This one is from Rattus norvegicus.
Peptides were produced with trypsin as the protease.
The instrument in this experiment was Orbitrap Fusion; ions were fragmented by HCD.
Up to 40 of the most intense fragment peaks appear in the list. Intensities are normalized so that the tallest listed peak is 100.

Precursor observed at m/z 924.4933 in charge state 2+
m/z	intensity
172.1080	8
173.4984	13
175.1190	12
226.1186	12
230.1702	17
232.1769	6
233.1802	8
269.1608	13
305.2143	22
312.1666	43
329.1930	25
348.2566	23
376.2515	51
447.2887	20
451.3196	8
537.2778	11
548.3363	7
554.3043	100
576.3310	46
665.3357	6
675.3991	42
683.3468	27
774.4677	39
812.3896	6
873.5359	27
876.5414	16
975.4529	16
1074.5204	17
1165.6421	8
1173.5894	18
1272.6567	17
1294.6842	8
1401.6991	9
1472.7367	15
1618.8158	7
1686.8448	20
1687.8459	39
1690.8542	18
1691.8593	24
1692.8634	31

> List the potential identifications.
{"[+304.2071]-AAEVVVYEEPQPGR": 0.99}

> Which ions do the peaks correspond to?
- y_5+, 554.3043
- b_1+, 376.2515
- b_3+, 576.3310
- y_3-NH3+, 312.1666
- b_4+, 675.3991
- b_5+, 774.4677
- y_6+, 683.3468
- b_6+, 873.5359
- y_3+, 329.1930
- a_1+, 348.2566
- whole tag, 305.2143
- b_2+, 447.2887
- y_10+, 1173.5894
- y_9+, 1074.5204
- y_11+, 1272.6567
- y_8+, 975.4529
- y_13+, 1472.7367
- y_1+, 175.1190
- internal PQ, 226.1186
- y_5-NH3+, 537.2778
- y_12+, 1401.6991
- b_9+, 1294.6842
- b_8+, 1165.6421
- a_3+, 548.3363
- y_7+, 812.3896
- y_6-H2O+, 665.3357